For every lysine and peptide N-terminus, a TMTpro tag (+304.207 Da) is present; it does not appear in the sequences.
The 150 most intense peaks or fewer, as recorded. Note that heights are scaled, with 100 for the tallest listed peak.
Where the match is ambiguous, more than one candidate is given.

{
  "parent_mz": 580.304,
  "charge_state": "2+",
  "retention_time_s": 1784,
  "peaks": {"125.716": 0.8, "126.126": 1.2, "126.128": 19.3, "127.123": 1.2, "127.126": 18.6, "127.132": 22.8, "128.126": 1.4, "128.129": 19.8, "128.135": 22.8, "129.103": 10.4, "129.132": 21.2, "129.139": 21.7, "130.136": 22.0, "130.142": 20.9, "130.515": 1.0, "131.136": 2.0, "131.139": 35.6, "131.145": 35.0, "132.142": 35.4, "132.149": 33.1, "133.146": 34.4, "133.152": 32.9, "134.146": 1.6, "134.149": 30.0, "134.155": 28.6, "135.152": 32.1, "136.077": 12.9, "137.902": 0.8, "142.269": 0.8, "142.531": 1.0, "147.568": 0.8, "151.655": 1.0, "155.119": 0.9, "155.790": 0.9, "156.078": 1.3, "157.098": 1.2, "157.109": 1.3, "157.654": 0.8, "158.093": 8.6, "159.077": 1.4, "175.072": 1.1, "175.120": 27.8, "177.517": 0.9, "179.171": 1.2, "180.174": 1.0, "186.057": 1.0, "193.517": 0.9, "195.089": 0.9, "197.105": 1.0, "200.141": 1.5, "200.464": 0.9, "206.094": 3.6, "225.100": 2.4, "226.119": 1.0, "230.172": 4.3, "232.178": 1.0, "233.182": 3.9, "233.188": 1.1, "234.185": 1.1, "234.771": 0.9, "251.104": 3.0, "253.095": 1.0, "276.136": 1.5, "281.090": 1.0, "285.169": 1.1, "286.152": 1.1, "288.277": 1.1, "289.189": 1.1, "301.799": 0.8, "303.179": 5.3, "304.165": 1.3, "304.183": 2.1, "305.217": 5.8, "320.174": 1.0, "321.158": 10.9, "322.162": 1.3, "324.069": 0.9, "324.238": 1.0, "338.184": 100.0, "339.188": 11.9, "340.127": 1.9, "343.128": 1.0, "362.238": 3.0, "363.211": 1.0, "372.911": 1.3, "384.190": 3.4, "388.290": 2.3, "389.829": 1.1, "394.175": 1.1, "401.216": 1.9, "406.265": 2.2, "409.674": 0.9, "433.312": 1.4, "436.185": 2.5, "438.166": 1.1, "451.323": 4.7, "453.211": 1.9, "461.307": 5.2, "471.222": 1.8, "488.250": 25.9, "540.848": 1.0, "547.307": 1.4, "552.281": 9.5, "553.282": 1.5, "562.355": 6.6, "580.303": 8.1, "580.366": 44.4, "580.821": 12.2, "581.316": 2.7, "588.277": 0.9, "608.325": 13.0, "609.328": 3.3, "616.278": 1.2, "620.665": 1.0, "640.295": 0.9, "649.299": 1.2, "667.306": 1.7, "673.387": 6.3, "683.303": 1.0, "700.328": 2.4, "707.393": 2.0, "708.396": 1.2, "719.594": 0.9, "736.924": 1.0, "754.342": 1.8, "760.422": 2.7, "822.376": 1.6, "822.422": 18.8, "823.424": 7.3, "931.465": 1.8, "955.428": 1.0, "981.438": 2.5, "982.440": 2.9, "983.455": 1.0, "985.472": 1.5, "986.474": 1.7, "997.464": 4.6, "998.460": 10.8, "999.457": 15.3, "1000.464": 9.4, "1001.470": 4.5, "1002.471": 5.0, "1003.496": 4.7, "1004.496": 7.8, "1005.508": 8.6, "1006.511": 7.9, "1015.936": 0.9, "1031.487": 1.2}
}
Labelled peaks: [(175.120, "y1+ +R"), (338.184, "y2+ +Y"), (453.211, "y3+ +D"), (552.281, "y4+ +V"), (667.306, "y5+ +D"), (754.342, "y6+ +S"), (406.265, "b1+ +T"), (608.325, "b3+ +SD"), (707.393, "b4+ +V"), (822.422, "b5+ +D"), (157.109, "y1-H2O+"), (158.093, "y1-NH3+"), (320.174, "y2-H2O+"), (321.158, "y2-NH3+"), (436.185, "y3-NH3+"), (649.299, "y5-H2O+"), (580.303, "precursor++"), (136.077, "Imm-Y"), (305.217, "whole tag"), (126.126, "tag reporter"), (126.128, "tag reporter"), (127.123, "tag reporter"), (127.126, "tag reporter"), (127.132, "tag reporter"), (128.126, "tag reporter"), (128.129, "tag reporter"), (128.135, "tag reporter"), (129.132, "tag reporter"), (129.139, "tag reporter"), (130.136, "tag reporter"), (130.142, "tag reporter"), (131.136, "tag reporter"), (131.139, "tag reporter"), (131.145, "tag reporter"), (132.142, "tag reporter"), (132.149, "tag reporter"), (133.146, "tag reporter"), (133.152, "tag reporter"), (134.146, "tag reporter"), (134.149, "tag reporter"), (134.155, "tag reporter"), (135.152, "tag reporter"), (322.162, "y2-NH3+ 13C"), (339.188, "y2+ 13C"), (553.282, "y4+ 13C"), (609.328, "b3+ 13C"), (708.396, "b4+ 13C"), (823.424, "b5+ 13C")]
ID: TSDVDYR
Match probability: 99%
Runners-up: n/a
Modifications: only the fixed ones
Theoretical neutral mass: 1158.5842 Da
Cleavages seen: 6 of 6
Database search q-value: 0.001
Order not shown by the fragments: none

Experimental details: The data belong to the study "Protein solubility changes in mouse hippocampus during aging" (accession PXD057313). Sample species: Mus musculus. Sample conditions: run type: fraction series; material: hippocampus; fraction: 20. Peptides were generated by digestion with trypsin. Spectra from Orbitrap Exploris 480, fragmentation method HCD.